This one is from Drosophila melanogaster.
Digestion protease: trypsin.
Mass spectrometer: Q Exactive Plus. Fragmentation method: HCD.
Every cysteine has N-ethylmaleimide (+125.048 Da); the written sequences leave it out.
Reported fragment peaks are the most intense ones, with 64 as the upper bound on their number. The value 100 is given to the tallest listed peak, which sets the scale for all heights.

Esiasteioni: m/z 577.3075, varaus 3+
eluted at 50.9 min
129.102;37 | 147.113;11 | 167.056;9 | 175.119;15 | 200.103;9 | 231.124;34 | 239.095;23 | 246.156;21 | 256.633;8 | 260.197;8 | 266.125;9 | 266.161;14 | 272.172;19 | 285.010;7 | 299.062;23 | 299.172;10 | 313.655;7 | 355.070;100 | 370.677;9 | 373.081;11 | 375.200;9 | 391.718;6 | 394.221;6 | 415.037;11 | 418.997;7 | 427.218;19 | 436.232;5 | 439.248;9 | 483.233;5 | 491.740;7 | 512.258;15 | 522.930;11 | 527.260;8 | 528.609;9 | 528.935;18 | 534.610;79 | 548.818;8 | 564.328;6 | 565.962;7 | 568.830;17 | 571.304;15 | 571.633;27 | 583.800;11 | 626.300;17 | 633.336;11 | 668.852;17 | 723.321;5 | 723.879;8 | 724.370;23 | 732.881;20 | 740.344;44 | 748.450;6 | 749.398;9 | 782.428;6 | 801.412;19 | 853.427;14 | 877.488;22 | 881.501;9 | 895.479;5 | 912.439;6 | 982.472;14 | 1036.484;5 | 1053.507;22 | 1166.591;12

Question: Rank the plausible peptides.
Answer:
- KHQAVLAEINNHEAR | 99%

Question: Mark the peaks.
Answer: 175.12 y(1), 200.10 internal-QA, 246.16 y(2), 256.63 y(4) 2+, 266.13 internal-HQ, 266.16 b(2), 299.17 internal-QAV, 313.66 y(5) 2+, 370.68 y(6) 2+, 375.20 y(3), 394.22 b(3), 427.22 y(7) 2+, 436.23 internal-HQAV, 439.25 b(8) 2+, 491.74 y(8) 2+, 512.26 y(4), 527.26 y(9) 2+, 534.61 y(14) 3+, 564.33 b(5), 571.30 prec-H2O 3+, 571.63 prec-NH3 3+, 583.80 y(10) 2+, 626.30 y(5), 633.34 y(11) 2+, 668.85 y(12) 2+, 723.32 y(6)-NH3, 723.88 y(13)-H2O 2+, 724.37 y(13)-NH3 2+, 732.88 y(13) 2+, 740.34 y(6), 748.45 b(7), 801.41 y(14) 2+, 853.43 y(7), 877.49 b(8), 982.47 y(8), 1036.48 y(9)-NH3, 1053.51 y(9), 1166.59 y(10)